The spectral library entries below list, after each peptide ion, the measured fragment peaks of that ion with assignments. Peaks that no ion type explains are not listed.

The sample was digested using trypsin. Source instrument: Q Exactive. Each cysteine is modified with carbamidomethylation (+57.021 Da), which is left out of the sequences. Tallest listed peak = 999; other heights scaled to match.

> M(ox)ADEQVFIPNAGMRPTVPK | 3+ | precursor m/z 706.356
[147.113, 169] y1
[155.082, 118] b2-CH4SO
[191.085, 431] a2
[212.103, 121] int(PN)
[217.082, 37] int(DE-CO)
[219.080, 520] b2
[219.149, 47] int(VF-CO)
[226.155, 141] y2-H2O
[228.134, 106] int(QV)
[240.098, 37] int(EQ-H2O)
[244.166, 999] y2
[245.076, 111] int(DE)
[247.144, 192] int(VF)
[258.108, 102] int(EQ)
[270.108, 125] b3-CH4SO
[283.140, 39] int(PNA)
[316.096, 100] b3-H2O
[334.107, 246] b3
[339.166, 55] int(EQV-H2O)
[357.177, 41] int(EQV)
[373.135, 135] int(DEQ)
[375.203, 196] int(QVF)
[463.149, 140] b4
[472.203, 97] int(DEQV)
[584.318, 116] y11²⁺
[626.278, 41] b6-CH4SO
[690.277, 57] b6
[885.495, 50] y8
[956.533, 46] y9
[1070.574, 99] y10
[1167.630, 919] y11
[1280.712, 117] y12
Probability correct: 99%

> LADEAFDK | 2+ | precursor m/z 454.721
[84.081, 41] imm K-NH3
[86.097, 999] imm L/I
[88.040, 13] imm D
[102.056, 10] imm E
[120.081, 55] imm F
[129.103, 54] y1-H2O
[130.086, 36] y1-NH3
[147.113, 62] y1
[157.134, 286] a2
[185.129, 107] b2
[187.071, 25] int(AD)
[201.087, 12] int(EA)
[217.082, 10] int(DE-CO)
[244.129, 13] y2-H2O
[245.077, 68] int(DE)
[262.140, 101] y2
[300.155, 12] b3
[316.114, 84] int(ADE)
[334.139, 19] int(AFD)
[387.151, 25] int(ADEA)
[409.208, 70] y3
[463.182, 11] int(DEAF)
[480.246, 71] y4
[591.278, 13] y5-H2O
[609.287, 40] y5
[724.315, 111] y6
[795.353, 76] y7
Probability correct: 99%

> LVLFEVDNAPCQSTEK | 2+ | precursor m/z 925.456
[129.102, 187] y1-H2O
[130.087, 52] y1-NH3
[133.043, 95] imm C(cam)
[147.113, 81] y1
[185.165, 509] a2
[213.160, 999] b2
[326.244, 375] b3
[360.228, 55] int(VLF)
[377.203, 68] y3
[386.149, 56] int(PCQ)
[390.202, 265] int(LFE)
[464.233, 85] y4
[489.271, 92] int(VLFE)
[592.293, 56] y5
[849.378, 939] y7
[920.414, 196] y8
[1034.454, 148] y9
[1149.485, 383] y10
[1248.552, 302] y11
[1377.594, 175] y12
[1524.668, 129] y13
Probability correct: 99%